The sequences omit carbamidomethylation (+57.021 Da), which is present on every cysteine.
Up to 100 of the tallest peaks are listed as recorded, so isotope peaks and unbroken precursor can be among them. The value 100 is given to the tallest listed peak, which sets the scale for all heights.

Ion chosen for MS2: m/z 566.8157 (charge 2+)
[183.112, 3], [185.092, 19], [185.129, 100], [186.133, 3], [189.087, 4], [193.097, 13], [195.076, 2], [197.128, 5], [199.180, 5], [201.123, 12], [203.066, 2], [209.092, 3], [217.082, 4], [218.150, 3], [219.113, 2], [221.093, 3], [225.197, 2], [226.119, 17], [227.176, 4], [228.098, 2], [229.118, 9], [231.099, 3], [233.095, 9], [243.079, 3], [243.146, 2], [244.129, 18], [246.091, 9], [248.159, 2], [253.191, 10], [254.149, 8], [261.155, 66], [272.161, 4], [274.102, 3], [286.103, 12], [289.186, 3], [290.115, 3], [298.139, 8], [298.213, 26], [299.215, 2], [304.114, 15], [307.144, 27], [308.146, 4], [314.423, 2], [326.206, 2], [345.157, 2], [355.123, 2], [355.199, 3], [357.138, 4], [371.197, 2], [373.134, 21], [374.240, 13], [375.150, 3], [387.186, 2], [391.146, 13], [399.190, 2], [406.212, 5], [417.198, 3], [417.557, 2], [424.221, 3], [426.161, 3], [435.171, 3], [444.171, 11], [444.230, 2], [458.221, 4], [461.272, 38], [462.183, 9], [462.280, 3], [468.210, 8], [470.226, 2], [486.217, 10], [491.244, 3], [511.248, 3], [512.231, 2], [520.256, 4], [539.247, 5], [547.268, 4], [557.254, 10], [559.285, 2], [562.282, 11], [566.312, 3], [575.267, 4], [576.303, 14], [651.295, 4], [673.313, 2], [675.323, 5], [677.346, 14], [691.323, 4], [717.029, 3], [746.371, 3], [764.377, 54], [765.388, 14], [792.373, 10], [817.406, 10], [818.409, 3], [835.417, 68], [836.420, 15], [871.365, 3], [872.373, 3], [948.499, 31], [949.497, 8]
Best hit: ALLASTDSINK
Match confidence: 99%
Other possibilities: -
Modified residues: none
Elemental formula: C48H85N13O18
Calculated monoisotopic mass: 1131.6136 Da
Mass error: +2.9 ppm
Intensity explained: 61%
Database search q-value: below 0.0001
From protein: Uncharacterized protein (LMXM_34_5080, E9B734)
Protein's organism: Leishmania mexicana
Neutral mass: 1131.617 Da
Residues whose order the peaks leave open: A1-L2, N10-K11
Peaks accounted for:
ion	m/z
y2+	261.155
y3+	374.240
y4+	461.272
y5+	576.303
y6+	677.346
y7+	764.377
y8+	835.417
y9+	948.499
b2+	185.129
b3+	298.213
y2-H2O+	243.146
y2-NH3+	244.129
y7-H2O+	746.371
y8-H2O+	817.406
SI-H2O internal	183.112
ST internal	189.087
LL-CO internal	199.180
SI internal	201.123
DS internal	203.066
TD internal	217.082
LL internal	227.176
LAS-H2O internal	254.149
LAS internal	272.161
STD-H2O internal	286.103
STD internal	304.114
ASTD internal	375.150
STDS internal	391.146
TDSI internal	417.198
b2+ iso1	186.133
b3+ iso1	299.215
y8-H2O+ iso1	818.409
y8+ iso1	836.420
y9+ iso1	949.497

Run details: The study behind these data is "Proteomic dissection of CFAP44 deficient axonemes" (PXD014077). The biological source of the sample is Leishmania mexicana MHOM/GT/2001/U1103. Experimental condition: strain: MHOM/GT/2001/U1103 Cas9 T7; material: flagellar skeletons (axonemes) of promastigotes; genotype: parental (Cas9 T7); extract: detergent- and salt-insoluble flagellar skeleton fraction. Proteins were proteolysed with trypsin. MS instrument: Q Exactive | fragmentation: HCD.